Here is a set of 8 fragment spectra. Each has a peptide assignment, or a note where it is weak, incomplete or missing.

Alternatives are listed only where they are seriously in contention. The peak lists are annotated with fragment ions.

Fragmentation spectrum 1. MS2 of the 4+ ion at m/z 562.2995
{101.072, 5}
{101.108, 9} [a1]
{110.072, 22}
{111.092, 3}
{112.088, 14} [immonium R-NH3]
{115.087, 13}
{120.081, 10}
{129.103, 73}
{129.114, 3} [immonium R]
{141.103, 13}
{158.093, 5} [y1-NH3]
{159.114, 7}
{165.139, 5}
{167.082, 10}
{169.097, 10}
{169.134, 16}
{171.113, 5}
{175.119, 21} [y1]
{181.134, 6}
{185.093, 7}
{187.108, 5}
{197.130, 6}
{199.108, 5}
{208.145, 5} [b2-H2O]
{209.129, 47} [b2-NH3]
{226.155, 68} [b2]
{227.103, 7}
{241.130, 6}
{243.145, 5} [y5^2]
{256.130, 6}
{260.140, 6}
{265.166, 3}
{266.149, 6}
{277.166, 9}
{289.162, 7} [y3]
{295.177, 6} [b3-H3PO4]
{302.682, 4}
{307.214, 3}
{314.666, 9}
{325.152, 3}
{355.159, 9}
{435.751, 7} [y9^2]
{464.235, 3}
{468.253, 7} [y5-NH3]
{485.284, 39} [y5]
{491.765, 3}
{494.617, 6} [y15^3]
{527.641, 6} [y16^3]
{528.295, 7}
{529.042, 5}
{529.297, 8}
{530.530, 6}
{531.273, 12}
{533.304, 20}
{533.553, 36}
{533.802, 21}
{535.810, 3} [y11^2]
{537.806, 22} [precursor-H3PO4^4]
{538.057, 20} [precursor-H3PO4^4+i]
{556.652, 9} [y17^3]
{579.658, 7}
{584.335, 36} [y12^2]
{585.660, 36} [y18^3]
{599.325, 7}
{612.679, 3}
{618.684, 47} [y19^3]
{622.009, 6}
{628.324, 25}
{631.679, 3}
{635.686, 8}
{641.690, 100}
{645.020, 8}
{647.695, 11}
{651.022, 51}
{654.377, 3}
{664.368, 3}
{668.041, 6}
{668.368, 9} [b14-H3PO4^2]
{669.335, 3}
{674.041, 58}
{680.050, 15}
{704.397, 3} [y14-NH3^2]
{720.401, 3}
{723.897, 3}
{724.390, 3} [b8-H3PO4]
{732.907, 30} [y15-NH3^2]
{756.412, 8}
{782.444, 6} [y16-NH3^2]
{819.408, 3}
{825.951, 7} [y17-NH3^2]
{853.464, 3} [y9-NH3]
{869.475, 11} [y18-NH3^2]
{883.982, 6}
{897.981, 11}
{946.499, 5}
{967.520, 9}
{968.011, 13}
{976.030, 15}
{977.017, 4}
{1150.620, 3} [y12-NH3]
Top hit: KPS(+79.97)VSSVGTRPSIGATRPVGGR, low; else KPSVSS(+79.97)VGTRPSIGATRPVGGR, very low; else KPSVS(+79.97)SVGTRPSIGATRPVGGR, very low
The peaks do not settle the modification site.
Protein: Dynactin, 150 kDa isoform (ro-3, Q01397)
Taxon: Neurospora crassa

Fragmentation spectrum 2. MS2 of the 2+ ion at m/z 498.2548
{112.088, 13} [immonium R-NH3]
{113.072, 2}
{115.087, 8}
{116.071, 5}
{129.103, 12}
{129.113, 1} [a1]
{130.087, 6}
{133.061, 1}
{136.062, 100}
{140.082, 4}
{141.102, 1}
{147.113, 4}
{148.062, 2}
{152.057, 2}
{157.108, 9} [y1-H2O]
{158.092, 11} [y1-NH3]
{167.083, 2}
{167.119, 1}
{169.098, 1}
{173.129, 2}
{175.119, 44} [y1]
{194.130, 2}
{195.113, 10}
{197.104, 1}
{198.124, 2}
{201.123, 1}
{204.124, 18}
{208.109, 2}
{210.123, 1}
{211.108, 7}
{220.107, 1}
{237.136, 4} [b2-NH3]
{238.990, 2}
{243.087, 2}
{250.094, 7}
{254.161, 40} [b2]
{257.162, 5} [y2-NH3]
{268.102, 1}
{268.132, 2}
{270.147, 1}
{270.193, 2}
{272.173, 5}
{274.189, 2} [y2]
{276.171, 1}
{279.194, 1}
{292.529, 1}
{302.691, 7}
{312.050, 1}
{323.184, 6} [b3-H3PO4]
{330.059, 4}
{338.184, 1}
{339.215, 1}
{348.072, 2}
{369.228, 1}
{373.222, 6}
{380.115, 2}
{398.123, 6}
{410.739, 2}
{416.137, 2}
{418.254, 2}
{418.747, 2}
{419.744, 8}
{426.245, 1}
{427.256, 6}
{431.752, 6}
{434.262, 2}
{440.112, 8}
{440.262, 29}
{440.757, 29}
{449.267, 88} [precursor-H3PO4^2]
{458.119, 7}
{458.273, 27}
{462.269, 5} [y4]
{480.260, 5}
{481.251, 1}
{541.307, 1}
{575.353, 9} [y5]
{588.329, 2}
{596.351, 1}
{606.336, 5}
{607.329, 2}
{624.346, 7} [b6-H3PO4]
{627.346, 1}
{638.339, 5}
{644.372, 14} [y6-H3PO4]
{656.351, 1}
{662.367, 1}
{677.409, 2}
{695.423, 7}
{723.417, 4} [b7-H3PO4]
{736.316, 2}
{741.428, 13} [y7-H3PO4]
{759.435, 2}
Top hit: RPS(+79.97)LSTVR, high
Molecular formula: C38H71N14O15P
Precursor error: -1.1 ppm
Matched intensity: 39%
Protein: NADPH oxidase regulator NoxR (nor-1, Q7SBV8)
Taxon: Neurospora crassa

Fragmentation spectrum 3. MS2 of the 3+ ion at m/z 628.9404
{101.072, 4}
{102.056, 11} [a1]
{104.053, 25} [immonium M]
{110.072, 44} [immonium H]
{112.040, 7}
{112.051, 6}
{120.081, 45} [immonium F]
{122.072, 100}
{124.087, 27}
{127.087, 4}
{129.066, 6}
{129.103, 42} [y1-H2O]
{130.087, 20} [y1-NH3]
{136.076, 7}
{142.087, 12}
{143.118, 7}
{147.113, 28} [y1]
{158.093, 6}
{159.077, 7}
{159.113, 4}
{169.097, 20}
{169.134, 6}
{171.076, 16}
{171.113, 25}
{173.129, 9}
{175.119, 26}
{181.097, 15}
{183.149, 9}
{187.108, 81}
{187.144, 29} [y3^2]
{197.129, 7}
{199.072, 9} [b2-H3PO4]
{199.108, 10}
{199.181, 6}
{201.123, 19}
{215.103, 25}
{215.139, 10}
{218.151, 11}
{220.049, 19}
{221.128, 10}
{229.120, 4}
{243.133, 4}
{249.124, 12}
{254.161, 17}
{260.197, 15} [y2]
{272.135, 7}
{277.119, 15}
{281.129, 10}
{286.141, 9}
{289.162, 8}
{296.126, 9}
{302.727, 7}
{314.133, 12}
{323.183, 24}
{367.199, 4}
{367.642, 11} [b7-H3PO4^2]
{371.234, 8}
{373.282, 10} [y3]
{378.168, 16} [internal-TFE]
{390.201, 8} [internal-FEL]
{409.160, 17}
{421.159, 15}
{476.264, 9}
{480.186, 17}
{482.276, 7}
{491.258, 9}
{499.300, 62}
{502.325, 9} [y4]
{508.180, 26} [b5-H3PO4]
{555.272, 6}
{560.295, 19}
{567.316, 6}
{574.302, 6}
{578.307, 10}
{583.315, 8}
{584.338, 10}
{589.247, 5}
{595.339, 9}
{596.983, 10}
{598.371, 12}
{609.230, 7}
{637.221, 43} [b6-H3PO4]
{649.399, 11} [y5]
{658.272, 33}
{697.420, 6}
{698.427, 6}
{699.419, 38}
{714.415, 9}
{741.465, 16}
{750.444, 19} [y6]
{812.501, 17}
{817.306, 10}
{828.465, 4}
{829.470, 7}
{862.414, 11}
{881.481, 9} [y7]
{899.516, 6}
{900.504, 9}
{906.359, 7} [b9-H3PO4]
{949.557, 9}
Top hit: (+42.01)-SS(+79.97)DGHEPTAMTFELLK, low; else (+42.01)-S(+79.97)SDGHEPTAMTFELLK, low
The peaks do not settle the modification site.
Protein: Queuine tRNA-ribosyltransferase accessory subunit 2 (NCU04654, Q1K6G1)
Taxon: Neurospora crassa

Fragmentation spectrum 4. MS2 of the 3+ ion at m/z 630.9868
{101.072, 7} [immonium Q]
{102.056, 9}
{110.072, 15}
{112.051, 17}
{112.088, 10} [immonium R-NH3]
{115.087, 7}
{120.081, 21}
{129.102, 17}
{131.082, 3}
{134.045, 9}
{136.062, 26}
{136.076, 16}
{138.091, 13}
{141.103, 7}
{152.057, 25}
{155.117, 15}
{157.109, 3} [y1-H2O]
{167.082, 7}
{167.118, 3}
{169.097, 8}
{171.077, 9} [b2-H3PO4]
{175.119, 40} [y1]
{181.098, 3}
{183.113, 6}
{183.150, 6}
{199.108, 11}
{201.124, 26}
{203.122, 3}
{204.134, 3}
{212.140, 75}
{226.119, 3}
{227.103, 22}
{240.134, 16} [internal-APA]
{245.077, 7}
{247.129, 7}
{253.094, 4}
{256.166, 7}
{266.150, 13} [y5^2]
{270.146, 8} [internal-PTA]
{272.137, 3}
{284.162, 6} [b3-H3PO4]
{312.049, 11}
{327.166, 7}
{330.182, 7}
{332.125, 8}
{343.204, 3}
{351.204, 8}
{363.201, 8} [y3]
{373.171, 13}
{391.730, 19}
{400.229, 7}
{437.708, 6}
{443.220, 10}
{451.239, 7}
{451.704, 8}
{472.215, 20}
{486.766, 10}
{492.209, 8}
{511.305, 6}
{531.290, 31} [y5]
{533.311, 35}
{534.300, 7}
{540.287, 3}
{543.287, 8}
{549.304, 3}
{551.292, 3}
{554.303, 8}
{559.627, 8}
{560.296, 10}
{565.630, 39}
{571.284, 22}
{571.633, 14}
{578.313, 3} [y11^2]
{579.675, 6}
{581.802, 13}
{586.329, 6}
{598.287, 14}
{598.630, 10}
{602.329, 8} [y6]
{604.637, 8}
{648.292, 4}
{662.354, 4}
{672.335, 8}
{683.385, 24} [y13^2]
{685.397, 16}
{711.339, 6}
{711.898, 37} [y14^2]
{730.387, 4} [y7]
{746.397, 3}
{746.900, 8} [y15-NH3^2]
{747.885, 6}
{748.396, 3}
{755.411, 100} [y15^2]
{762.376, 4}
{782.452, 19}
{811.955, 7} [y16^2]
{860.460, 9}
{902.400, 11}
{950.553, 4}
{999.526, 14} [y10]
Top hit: TS(+79.97)ISGPIRPTAQAPATSR, medium; else T(+79.97)SISGPIRPTAQAPATSR, very low
The peaks do not settle the modification site.
Protein: Uncharacterized protein (NCU06862, Q7S0F3)
Taxon: Neurospora crassa

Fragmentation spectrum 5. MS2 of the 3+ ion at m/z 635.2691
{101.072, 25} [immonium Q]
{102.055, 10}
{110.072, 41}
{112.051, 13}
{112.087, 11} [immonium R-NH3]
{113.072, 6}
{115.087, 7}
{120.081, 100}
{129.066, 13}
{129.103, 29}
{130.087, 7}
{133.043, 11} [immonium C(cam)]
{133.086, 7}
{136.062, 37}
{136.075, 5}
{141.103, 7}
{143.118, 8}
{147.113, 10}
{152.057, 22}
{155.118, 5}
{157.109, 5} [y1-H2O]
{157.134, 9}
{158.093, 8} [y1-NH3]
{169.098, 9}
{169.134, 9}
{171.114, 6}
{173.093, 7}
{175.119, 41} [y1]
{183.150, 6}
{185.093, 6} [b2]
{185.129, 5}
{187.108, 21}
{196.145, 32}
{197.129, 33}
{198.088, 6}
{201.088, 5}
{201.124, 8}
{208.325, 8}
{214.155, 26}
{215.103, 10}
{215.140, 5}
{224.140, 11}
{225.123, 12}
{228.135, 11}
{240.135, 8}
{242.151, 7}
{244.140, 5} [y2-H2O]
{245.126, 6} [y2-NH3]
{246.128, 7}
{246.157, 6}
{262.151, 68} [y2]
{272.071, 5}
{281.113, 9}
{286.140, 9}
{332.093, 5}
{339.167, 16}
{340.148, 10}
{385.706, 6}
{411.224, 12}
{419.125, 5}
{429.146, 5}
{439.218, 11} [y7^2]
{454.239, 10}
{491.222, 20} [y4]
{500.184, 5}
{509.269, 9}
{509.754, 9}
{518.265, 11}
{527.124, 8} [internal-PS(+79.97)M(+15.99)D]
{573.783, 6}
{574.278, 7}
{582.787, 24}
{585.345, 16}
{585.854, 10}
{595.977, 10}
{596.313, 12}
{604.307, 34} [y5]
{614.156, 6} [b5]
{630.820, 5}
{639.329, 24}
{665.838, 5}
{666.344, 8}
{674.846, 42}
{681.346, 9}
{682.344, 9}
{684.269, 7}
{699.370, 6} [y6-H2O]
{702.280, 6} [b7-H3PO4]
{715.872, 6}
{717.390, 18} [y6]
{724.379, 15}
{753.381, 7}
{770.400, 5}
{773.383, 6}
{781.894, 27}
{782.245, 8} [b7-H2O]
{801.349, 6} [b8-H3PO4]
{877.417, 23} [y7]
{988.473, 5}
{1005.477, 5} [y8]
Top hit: SPS(+79.97)M(+15.99)DSVVQC(+57.02)LLNDSR, low; else S(+79.97)PSM(+15.99)DSVVQC(+57.02)LLNDSR, very low; else SPSM(+15.99)DS(+79.97)VVQC(+57.02)LLNDSR, very low
The peaks do not settle the modification site.
Protein: Uncharacterized protein (NCU01649, Q1K4Z3)
Taxon: Neurospora crassa

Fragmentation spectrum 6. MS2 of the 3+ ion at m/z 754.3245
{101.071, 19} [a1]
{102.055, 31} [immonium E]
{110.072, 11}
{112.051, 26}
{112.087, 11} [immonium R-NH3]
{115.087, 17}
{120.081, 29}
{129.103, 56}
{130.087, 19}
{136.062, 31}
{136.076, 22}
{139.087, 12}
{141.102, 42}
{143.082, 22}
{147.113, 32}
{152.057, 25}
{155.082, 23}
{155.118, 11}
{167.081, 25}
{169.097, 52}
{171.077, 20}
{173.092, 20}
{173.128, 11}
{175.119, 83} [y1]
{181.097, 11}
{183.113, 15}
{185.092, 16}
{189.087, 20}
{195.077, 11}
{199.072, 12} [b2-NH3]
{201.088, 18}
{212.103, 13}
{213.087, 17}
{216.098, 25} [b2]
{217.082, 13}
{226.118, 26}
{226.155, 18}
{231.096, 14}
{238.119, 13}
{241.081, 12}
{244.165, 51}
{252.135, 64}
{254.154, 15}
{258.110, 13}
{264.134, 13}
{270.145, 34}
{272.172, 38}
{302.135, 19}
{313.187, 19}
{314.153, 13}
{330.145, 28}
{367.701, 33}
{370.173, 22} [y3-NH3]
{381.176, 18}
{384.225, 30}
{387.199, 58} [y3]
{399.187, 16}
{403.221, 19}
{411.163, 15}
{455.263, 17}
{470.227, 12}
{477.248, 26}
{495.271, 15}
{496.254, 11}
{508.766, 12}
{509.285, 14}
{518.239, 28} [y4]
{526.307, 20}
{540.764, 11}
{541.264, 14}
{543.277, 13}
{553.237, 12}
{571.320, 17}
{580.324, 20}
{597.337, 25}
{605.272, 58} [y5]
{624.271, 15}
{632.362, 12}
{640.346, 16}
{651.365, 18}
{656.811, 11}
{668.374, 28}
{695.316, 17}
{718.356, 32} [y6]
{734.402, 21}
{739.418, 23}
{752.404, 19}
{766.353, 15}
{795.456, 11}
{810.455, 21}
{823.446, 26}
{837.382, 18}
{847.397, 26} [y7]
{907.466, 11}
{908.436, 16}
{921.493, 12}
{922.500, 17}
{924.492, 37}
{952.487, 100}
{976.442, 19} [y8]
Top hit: QSSTSLS(+79.97)PTTSQEELSMPDR, low; else QSSTS(+79.97)LSPTTSQEELSMPDR, very low; else QSS(+79.97)TSLSPTTSQEELSMPDR, very low; else QSST(+79.97)SLSPTTSQEELSMPDR, very low
The peaks do not settle the modification site.

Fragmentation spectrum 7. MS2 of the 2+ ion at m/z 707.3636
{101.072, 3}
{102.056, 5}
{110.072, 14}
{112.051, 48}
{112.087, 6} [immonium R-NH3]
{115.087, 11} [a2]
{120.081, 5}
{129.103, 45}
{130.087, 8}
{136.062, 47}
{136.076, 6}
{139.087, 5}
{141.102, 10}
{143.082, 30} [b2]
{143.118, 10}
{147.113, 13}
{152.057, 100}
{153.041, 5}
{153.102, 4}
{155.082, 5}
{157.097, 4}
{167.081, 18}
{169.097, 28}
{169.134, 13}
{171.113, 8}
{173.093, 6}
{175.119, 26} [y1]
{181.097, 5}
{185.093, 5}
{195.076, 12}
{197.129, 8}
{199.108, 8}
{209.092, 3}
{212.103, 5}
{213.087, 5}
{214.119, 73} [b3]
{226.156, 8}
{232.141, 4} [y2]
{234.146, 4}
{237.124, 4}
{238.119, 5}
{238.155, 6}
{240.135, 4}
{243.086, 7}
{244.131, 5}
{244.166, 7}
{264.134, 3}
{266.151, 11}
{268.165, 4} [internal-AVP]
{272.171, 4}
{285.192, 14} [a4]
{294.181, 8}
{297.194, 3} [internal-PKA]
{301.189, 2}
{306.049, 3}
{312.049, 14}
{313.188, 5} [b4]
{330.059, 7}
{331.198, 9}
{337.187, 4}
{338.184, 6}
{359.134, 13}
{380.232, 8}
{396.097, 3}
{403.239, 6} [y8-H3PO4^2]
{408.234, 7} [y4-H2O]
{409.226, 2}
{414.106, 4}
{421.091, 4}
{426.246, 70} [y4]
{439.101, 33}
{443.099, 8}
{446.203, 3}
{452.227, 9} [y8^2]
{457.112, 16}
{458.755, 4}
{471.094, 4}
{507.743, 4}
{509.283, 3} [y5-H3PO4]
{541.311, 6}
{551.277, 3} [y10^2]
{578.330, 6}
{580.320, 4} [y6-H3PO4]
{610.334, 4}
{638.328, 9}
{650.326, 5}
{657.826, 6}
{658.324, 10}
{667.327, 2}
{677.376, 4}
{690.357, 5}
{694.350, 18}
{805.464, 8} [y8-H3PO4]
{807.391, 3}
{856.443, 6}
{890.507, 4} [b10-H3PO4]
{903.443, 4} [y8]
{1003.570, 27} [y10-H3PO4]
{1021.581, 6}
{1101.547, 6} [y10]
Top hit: AAAVPTPKAT(+79.97)PPGR, high
Molecular formula: C59H101N18O20P
Precursor error: -3.6 ppm
Matched intensity: 30%
Protein: Histone H3-like centromeric protein hH3v (hH3v, Q7RXR3)
Taxon: Neurospora crassa

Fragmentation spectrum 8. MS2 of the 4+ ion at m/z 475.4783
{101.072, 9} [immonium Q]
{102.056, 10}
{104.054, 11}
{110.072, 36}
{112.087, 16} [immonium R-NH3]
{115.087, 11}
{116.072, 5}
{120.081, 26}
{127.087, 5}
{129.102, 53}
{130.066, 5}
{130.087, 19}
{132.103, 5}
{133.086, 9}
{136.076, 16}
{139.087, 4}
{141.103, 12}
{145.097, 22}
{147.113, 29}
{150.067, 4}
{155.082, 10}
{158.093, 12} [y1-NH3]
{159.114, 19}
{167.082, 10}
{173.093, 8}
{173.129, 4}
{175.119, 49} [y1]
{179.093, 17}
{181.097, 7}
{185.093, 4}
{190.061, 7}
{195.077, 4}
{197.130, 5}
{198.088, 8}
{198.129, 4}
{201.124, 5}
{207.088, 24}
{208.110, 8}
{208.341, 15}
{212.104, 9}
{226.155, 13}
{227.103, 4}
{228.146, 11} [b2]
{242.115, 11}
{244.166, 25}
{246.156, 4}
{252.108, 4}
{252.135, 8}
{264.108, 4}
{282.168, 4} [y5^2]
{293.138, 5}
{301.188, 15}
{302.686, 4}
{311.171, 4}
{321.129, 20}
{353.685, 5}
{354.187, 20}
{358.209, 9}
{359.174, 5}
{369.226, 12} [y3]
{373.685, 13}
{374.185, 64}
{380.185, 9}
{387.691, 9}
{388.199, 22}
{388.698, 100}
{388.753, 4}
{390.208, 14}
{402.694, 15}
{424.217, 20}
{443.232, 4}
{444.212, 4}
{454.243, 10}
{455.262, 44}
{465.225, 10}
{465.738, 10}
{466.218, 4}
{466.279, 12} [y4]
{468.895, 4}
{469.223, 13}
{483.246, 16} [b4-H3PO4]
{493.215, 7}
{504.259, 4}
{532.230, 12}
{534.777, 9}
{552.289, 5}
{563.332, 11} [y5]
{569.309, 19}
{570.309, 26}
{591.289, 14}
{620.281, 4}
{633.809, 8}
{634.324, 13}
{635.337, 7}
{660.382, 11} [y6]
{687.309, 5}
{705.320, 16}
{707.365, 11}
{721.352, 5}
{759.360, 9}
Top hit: RAS(+79.97)WLNDTSQPPPPPR, medium

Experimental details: The sample comes from Neurospora crassa. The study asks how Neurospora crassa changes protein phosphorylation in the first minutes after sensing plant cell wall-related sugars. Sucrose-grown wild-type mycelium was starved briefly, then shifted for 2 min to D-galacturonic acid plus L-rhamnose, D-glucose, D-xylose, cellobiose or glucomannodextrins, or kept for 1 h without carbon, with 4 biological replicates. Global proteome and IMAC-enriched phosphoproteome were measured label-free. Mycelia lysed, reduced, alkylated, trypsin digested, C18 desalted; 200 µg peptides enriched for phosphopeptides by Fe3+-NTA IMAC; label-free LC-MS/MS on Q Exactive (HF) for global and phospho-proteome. Digestion protease: trypsin.